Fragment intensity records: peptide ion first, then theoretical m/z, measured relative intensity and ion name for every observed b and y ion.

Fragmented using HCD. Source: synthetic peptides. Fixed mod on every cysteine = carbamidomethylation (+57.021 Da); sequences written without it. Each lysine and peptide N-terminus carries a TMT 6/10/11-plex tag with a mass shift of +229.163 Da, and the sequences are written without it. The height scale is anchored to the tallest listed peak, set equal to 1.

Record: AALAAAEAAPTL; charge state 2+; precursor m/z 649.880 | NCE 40
627.403 | 1.00 b5; 556.366 | 0.78 b4; 698.440 | 0.64 b6; 827.482 | 0.60 b7; 330.202 | 0.55 y3;
485.328 | 0.48 b3; 233.150 | 0.44 y2; 372.244 | 0.37 b2; 898.520 | 0.28 b8; 301.207 | 0.16 b1;
969.557 | 0.05 b9; 132.102 | 0.04 y1; 401.239 | 0.02 y4

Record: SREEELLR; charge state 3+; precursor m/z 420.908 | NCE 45
175.119 | 1.00 y1; 366.198 | 0.33 b4^2+; 430.719 | 0.23 b5^2+; 288.203 | 0.21 y2; 401.287 | 0.21 y3;
317.202 | 0.19 b1; 530.330 | 0.15 y4; 788.415 | 0.13 y6; 237.155 | 0.12 b2^2+; 659.372 | 0.09 y5;
301.677 | 0.08 b3^2+; 860.431 | 0.06 b5; 487.261 | 0.01 b6^2+

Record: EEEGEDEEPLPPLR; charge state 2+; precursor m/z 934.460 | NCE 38
692.445 | 1.00 y6; 482.309 | 0.88 y4; 918.389 | 0.73 b6; 175.119 | 0.58 y1; 359.213 | 0.56 b1;
950.531 | 0.53 y8; 488.255 | 0.47 b2; 1176.474 | 0.44 b8; 617.298 | 0.35 b3; 1047.432 | 0.32 b7;
821.488 | 0.27 y7; 803.362 | 0.25 b5; 1251.622 | 0.16 y11; 674.319 | 0.14 b4; 385.256 | 0.12 y3;
1065.557 | 0.12 y9; 1386.611 | 0.11 b10; 1273.527 | 0.10 b9; 1380.664 | 0.07 y12; 1509.707 | 0.07 y13;
595.393 | 0.05 y5; 288.203 | 0.03 y2; 1194.600 | 0.02 y10

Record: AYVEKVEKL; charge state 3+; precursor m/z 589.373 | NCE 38
301.207 | 1.00 b1; 464.271 | 0.63 b2; 489.360 | 0.59 y2; 733.455 | 0.56 y8^2+; 618.402 | 0.49 y3;
639.379 | 0.48 b7^2+; 525.323 | 0.46 b5^2+; 537.868 | 0.43 y5^2+; 692.382 | 0.41 b4; 563.339 | 0.39 b3;
717.471 | 0.34 y4; 602.389 | 0.29 y6^2+; 651.924 | 0.27 y7^2+; 574.858 | 0.18 b6^2+; 1049.640 | 0.09 b5

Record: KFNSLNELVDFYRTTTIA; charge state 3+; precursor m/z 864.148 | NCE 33
646.374 | 1.00 b7^2+; 702.916 | 0.50 b8^2+; 581.853 | 0.44 b6^2+; 809.964 | 0.38 b10^2+; 468.289 | 0.35 b4^2+;
972.515 | 0.29 y8; 1087.542 | 0.26 y9; 1186.610 | 0.25 y10; 524.831 | 0.24 b5^2+; 424.773 | 0.16 b3^2+;
752.450 | 0.15 b9^2+; 825.446 | 0.13 y7; 1299.694 | 0.11 y11; 883.498 | 0.08 b11^2+; 203.139 | 0.06 y2;
1194.652 | 0.05 b16^2+; 294.218 | 0.04 b1^2+; 587.428 | 0.04 b1; 662.383 | 0.04 y6; 935.571 | 0.04 b4;
1291.741 | 0.04 b7; 1428.737 | 0.04 y12; 1542.780 | 0.04 y13; 1162.698 | 0.03 b6; 367.752 | 0.02 b2^2+

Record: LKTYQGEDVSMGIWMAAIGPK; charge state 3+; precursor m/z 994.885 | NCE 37
530.350 | 1.00 y3; 697.390 | 0.92 b8^2+; 884.471 | 0.76 b12^2+; 473.328 | 0.53 y2; 376.276 | 0.48 y1;
790.440 | 0.40 b10^2+; 643.434 | 0.34 y4; 343.254 | 0.28 b1; 785.508 | 0.27 y6; 746.924 | 0.25 b9^2+;
941.013 | 0.25 b13^2+; 714.471 | 0.24 y5; 639.877 | 0.15 b7^2+; 916.549 | 0.14 y7; 546.845 | 0.09 b5^2+;
855.960 | 0.09 b11^2+; 1102.628 | 0.09 y8; 700.512 | 0.06 b2; 1034.053 | 0.06 b14^2+; 1099.573 | 0.06 b15^2+;
350.760 | 0.04 b2^2+; 801.560 | 0.04 b3; 401.284 | 0.03 b3^2+

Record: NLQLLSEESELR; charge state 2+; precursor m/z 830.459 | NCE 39
344.213 | 1.00 b1; 585.356 | 0.93 b3; 288.203 | 0.89 y2; 175.119 | 0.68 y1; 698.440 | 0.60 b4;
457.297 | 0.48 b2; 811.524 | 0.37 b5; 504.278 | 0.36 y4; 633.320 | 0.27 y5; 962.479 | 0.27 y8;
849.395 | 0.25 y7; 1075.563 | 0.23 y9; 1316.706 | 0.21 y11; 1203.622 | 0.20 y10; 898.556 | 0.16 b6;
1027.599 | 0.11 b7; 1156.641 | 0.10 b8; 1372.716 | 0.08 b10; 1243.673 | 0.06 b9; 417.246 | 0.05 y3;
762.363 | 0.05 y6

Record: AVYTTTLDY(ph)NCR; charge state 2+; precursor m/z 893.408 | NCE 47
301.207 | 1.00 b1; 400.276 | 0.45 b2; 175.119 | 0.29 y1; 563.339 | 0.20 b3; 335.150 | 0.12 y2;
692.222 | 0.10 y4; 664.387 | 0.08 b4; 449.193 | 0.07 y3; 765.434 | 0.05 b5; 807.249 | 0.01 y5

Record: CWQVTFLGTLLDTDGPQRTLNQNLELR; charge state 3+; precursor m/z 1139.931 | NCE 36
769.924 | 1.00 y13^2+; 877.961 | 0.23 y15^2+; 288.203 | 0.16 y2; 704.339 | 0.16 b3; 390.201 | 0.15 b1;
803.407 | 0.15 b4; 175.119 | 0.11 y1; 904.455 | 0.11 b5; 1051.523 | 0.09 b6; 1164.607 | 0.08 b7;
576.280 | 0.05 b2; 1100.606 | 0.05 y9; 1308.193 | 0.05 y23^2+; 1538.840 | 0.05 y13; 886.474 | 0.04 y7;
1127.593 | 0.04 y20^2+; 1322.677 | 0.04 b9; 644.373 | 0.03 y5; 741.413 | 0.03 y12^2+; 772.431 | 0.03 y6;
999.558 | 0.03 y8; 1221.629 | 0.03 b8; 1323.681 | 0.03 b21^2+; 1357.727 | 0.03 y24^2+; 1421.756 | 0.03 y25^2+;
1514.796 | 0.03 y26^2+; 1663.872 | 0.03 b12; 1879.946 | 0.03 b14; 417.246 | 0.01 y3; 530.330 | 0.01 y4;
827.437 | 0.01 y14^2+; 1099.082 | 0.01 y19^2+; 1184.135 | 0.01 y21^2+; 1257.669 | 0.01 y22^2+; 1444.732 | 0.01 b23^2+;
1565.795 | 0.01 b25^2+